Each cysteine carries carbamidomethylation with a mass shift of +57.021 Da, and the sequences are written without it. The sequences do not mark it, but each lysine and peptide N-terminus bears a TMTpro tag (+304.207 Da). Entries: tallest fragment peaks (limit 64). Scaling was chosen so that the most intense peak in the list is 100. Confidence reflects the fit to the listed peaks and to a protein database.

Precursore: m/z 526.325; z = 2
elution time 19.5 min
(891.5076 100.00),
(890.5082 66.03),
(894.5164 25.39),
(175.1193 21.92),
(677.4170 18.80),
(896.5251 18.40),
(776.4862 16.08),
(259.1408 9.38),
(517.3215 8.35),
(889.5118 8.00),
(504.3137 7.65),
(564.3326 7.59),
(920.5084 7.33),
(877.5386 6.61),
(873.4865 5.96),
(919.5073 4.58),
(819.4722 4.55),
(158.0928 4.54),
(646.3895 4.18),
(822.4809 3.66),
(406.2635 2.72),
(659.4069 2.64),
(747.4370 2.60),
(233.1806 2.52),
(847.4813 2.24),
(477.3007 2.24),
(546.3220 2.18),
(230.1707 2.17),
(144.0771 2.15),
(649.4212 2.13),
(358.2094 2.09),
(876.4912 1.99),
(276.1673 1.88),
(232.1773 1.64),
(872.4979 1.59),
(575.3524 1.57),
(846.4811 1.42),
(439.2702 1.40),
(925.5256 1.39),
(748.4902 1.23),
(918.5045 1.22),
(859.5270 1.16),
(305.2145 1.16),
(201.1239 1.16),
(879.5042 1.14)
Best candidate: TASLVTR [99%]
Backbone bonds with an ion: 6 of 6; Measured neutral mass: 1050.635 Da; Residues the ladder does not order: none
Labelled peaks: 158.0928 y1-NH3, 175.1193 y1, 259.1408 y2-NH3, 276.1673 y2, 305.2145 intact tag, 358.2094 y3-NH3, 406.2635 b1, 477.3007 b2, 517.3215 precursor-H2O++, 546.3220 b3-H2O, 564.3326 b3, 575.3524 y5, 646.3895 y6, 649.4212 a4, 659.4069 b4-H2O, 677.4170 b4, 748.4902 a5, 776.4862 b5, 859.5270 b6-H2O, 877.5386 b6

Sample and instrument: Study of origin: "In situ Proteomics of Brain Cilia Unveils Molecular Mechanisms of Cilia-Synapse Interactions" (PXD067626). Sample origin: Mus musculus. Recorded for this sample: extract: streptavidin-enriched biotinylated proteins; fraction: fraction 7. Proteins were subjected to digestion with trypsin. Peptide fragmentation: HCD.